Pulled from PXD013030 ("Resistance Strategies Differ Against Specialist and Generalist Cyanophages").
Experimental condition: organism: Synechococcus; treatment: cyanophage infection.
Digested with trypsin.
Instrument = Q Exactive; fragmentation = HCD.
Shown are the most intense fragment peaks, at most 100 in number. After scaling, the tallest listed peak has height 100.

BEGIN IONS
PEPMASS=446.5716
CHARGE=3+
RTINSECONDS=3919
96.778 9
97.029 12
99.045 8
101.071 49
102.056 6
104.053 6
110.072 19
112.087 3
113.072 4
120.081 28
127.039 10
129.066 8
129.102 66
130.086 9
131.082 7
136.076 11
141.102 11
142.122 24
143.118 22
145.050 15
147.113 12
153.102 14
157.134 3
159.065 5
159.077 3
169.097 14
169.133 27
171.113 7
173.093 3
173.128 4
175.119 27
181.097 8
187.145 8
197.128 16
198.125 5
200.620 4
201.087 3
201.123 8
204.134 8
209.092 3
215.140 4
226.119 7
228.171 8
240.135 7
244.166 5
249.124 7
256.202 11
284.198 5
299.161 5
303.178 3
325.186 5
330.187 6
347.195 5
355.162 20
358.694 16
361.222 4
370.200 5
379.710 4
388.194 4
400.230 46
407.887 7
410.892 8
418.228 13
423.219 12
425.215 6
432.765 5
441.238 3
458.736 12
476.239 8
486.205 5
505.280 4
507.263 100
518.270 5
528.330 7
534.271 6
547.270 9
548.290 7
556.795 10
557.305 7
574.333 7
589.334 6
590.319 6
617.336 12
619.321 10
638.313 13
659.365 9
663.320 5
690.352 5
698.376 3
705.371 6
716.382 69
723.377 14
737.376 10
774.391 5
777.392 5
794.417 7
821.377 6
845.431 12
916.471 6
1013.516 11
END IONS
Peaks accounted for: 507.263 y10++; 101.071 a1; 400.230 y4; 175.119 y1; 355.162 int(PAAD); 845.431 y8; 423.219 y8++; 458.736 y9++; 1013.516 y10; 556.795 y11++; 659.365 y6; 129.066 b1; 528.330 y5; 548.290 y11-NH3++; 240.135 int(PAA); 226.119 b2; 104.053 immonium M; 916.471 y9; 330.187 y6++; 198.125 a2; 518.270 b10++; 486.205 int(PAADM); 325.186 b3; 774.391 y7; 200.620 y4++; 112.087 immonium R-NH3; 303.178 y3
Best hit: [+57.0215]-APVPAADMKPGAR
Est. probability: 0.75
Precursor neutral mass: 1336.693 Da